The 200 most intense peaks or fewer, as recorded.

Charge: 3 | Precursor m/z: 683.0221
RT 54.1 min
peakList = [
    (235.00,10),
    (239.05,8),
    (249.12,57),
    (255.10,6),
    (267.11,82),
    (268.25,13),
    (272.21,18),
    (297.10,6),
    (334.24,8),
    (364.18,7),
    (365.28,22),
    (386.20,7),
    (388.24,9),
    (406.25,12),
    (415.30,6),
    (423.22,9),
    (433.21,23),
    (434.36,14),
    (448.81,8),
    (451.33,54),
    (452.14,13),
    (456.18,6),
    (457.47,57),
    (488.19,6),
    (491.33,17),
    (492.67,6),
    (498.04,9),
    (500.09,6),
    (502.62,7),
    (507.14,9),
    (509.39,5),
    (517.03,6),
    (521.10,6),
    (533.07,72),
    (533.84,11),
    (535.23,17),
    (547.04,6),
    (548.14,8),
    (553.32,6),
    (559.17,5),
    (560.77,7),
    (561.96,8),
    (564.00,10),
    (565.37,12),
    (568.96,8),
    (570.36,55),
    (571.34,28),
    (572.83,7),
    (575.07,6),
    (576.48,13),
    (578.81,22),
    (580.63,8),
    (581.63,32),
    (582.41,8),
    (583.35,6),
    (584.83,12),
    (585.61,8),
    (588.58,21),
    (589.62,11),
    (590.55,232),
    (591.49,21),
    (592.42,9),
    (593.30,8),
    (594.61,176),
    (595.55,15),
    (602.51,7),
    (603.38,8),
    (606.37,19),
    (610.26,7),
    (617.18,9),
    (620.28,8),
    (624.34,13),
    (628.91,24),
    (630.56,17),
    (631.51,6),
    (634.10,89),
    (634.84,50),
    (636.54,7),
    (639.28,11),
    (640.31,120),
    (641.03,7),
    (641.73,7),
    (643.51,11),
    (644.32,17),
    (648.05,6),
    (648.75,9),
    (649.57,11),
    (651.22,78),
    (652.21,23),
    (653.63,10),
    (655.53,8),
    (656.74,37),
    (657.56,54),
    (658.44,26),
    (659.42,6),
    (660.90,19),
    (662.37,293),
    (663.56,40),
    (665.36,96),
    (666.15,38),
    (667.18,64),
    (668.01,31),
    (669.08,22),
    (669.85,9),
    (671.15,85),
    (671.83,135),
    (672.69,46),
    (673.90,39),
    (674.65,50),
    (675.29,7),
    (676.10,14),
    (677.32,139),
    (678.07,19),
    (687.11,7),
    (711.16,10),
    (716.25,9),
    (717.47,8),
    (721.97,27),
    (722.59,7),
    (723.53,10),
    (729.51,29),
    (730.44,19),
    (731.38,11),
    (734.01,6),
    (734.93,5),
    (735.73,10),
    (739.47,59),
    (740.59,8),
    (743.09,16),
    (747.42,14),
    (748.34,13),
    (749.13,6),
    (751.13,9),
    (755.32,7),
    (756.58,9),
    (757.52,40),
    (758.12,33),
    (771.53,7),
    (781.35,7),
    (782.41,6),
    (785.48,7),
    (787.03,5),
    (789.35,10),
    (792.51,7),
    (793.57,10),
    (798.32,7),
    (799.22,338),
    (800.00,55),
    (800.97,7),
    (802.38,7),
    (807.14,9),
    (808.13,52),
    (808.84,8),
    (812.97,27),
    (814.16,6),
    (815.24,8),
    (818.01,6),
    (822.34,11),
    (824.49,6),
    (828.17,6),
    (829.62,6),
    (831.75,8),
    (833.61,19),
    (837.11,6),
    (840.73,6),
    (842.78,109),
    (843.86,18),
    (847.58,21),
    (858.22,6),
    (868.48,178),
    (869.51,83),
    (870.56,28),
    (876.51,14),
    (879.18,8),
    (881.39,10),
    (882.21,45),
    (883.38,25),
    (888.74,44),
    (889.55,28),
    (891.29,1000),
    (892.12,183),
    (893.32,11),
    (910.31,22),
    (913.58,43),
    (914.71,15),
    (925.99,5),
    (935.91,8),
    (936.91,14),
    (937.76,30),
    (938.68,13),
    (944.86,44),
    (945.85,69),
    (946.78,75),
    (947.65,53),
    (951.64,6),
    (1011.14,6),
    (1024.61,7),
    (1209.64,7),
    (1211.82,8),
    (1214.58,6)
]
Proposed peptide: [Acetyl]-SHPSPQAK[TMTpro]PSNPSNPR
Est. probability: 98%
Chemical formula: C81[13C]7H140N26[15N]2O28 | Calculated monoisotopic mass: 2046.0567 Da | Cleavages seen: 7 of 15 | Protein match: Peptidyl-prolyl cis-trans isomerase D (PPID, Q08752) | Position in protein: 2-17 | Protein's organism: Homo sapiens | Order not shown by the fragments: P5-K8, P9-N11, P12-N14, P15-R16
Labelled peaks:
m/z 570.36: y5
m/z 868.48: y8
m/z 799.22: y12++
m/z 842.78: y13++
m/z 891.29: y14++
m/z 594.61: y14+++
m/z 640.31: y15+++
m/z 267.11: b2
m/z 451.33: b4
m/z 590.55: b8++
m/z 739.47: b11++
m/z 888.74: b14++
m/z 634.10: y15-H2O+++
m/z 249.12: b2-H2O
m/z 433.21: b4-H2O
m/z 452.14: b4 13C
m/z 869.51: y8 13C

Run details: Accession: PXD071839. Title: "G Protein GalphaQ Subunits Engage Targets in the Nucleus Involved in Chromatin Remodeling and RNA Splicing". Sample organism: Homo sapiens. Biotin labeling (500 µM, 1 h), streptavidin pulldown, on-bead trypsin digestion, TMT10plex labeling, high-pH reversed-phase fractionation into 8 fractions; nano-LC C18 on Orbitrap Fusion with multinotch SPS-MS3; Proteome Discoverer 2.4. Conditions of this sample: strain: HEK293A; material: cells; extract: streptavidin pulldown of biotinylated proteins; multiplexed conditions: Galphaq(Q209L)-TurboID, Galphaq(wild type)-TurboID, TurboID-CaaX control. Proteins were proteolysed with trypsin. Setup: Orbitrap Fusion, CID. The fragment scans are low resolution (about ±0.5 m/z).